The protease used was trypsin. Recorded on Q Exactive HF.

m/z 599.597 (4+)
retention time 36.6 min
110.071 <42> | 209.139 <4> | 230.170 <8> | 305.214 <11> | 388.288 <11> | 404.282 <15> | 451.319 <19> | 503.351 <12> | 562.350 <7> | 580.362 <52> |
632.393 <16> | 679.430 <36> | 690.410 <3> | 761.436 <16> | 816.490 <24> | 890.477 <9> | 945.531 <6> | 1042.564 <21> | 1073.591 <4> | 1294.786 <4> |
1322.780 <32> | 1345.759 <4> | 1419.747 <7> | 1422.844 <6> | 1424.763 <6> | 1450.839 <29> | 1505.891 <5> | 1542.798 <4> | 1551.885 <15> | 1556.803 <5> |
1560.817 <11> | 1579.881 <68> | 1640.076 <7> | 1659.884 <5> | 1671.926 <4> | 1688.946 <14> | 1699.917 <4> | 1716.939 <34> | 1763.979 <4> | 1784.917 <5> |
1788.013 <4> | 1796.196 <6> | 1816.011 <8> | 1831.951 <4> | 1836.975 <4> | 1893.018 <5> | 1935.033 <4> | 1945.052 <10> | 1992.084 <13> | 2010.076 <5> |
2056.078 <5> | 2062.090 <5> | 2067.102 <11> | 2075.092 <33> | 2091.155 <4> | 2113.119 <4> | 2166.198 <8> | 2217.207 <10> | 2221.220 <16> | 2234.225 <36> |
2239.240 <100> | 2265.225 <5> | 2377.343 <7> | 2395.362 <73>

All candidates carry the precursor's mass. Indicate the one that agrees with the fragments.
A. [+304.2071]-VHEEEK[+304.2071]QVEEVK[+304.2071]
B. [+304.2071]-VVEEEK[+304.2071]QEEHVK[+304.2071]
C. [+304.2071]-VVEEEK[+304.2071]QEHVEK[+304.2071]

Answer C: [+304.2071]-VVEEEK[+304.2071]QEHVEK[+304.2071].

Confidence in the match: near certain
Fragment matches: imm. H = 110.07, tag ion = 305.21, b1 = 404.28, y1 = 451.32, b2 = 503.35, y2-18 = 562.35, y2 = 580.36, b3 = 632.39, y3 = 679.43, internal-EK[+304.2071]Q = 690.41, b4 = 761.44, y4 = 816.49, b5 = 890.48, y5 = 945.53, y6 = 1073.59, a6 = 1294.79, b6 = 1322.78, a7 = 1422.84, b7 = 1450.84, y7 = 1505.89, a8 = 1551.89, b8 = 1579.88, a9 = 1688.95, b9-17 = 1699.92, b9 = 1716.94, y9 = 1763.98, a10 = 1788.01, b10 = 1816.01, y10 = 1893.02, b11 = 1945.05, y11 = 1992.08, parent = 2395.36